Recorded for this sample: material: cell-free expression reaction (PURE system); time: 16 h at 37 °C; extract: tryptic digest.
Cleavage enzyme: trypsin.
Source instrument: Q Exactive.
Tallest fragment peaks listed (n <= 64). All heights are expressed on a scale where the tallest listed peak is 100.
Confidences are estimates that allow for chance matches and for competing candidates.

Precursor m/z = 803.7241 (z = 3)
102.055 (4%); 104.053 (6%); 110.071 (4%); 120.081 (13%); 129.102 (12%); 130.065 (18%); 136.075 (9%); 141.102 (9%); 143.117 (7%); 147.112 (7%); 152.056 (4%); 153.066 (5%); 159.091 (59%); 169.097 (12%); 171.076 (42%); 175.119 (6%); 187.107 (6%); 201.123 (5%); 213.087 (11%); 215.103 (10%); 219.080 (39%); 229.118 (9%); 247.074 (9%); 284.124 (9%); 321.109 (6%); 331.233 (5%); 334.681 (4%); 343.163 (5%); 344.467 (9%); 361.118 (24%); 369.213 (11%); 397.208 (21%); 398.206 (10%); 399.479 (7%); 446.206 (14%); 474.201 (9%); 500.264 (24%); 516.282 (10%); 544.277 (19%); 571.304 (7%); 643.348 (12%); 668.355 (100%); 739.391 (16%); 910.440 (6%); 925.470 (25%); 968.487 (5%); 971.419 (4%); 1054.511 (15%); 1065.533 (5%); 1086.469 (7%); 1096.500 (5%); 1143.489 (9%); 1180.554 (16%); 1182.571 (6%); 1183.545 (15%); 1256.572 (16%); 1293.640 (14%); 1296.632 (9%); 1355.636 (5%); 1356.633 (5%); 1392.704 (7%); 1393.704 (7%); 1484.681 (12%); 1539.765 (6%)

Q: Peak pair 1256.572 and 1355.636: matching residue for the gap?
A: The spacing comes out at 99.064. That corresponds to valine (V), residue mass 99.068.

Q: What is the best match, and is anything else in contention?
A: GNFGVDHMLDGLVEWAPAPMPR [near certain, 99%]

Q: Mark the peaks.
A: y1 = 175.119 | y4 = 500.264 | y5 = 571.304 | y6 = 668.355 | y6 2+ = 334.681 | y7 = 739.391 | y8 = 925.470 | y9 = 1054.511 | b10 = 1086.469 | b11 = 1143.489 | b12 = 1256.572 | b13 = 1355.636 | b14 = 1484.681 | int(AP-CO) = 141.102 | int(AP) = 169.097 | int(VD-CO) = 187.107 | int(LD-CO) = 201.123 | int(VD) = 215.103 | int(LD) = 229.118 | immonium E = 102.055 | immonium M = 104.053 | immonium H = 110.071 | immonium F = 120.081 | immonium W = 159.091 | b13 isotope = 1356.633